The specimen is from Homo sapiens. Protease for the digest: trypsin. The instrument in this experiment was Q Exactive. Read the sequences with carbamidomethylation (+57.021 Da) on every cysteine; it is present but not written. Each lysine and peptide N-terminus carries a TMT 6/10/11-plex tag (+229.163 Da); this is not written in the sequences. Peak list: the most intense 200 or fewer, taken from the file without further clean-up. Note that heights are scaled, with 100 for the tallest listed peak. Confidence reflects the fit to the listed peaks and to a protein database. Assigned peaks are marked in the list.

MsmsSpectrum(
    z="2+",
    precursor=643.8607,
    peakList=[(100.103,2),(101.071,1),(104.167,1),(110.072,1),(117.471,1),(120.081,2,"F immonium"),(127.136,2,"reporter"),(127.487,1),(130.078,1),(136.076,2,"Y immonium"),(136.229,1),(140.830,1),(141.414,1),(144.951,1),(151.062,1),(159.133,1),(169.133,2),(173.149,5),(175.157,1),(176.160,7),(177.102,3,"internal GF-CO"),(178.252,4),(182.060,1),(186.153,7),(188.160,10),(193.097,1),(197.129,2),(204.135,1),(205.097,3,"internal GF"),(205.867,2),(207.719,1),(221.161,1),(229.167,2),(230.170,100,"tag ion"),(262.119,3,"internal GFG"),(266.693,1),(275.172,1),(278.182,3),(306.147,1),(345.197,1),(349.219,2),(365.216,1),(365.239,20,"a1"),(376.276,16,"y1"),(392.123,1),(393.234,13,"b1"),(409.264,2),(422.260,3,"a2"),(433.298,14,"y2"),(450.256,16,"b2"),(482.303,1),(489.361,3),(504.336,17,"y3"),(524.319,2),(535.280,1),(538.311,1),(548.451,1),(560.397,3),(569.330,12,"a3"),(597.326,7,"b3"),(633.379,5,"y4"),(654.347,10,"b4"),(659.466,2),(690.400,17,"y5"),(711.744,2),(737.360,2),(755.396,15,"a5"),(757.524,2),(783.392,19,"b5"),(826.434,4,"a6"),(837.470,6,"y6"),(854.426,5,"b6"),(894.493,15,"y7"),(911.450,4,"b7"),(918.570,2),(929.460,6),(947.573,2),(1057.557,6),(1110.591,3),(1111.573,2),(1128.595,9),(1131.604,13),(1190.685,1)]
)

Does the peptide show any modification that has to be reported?
Negative.

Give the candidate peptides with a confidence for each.
YGFGEAGK
Est. probability: 0.99
Could also be: none found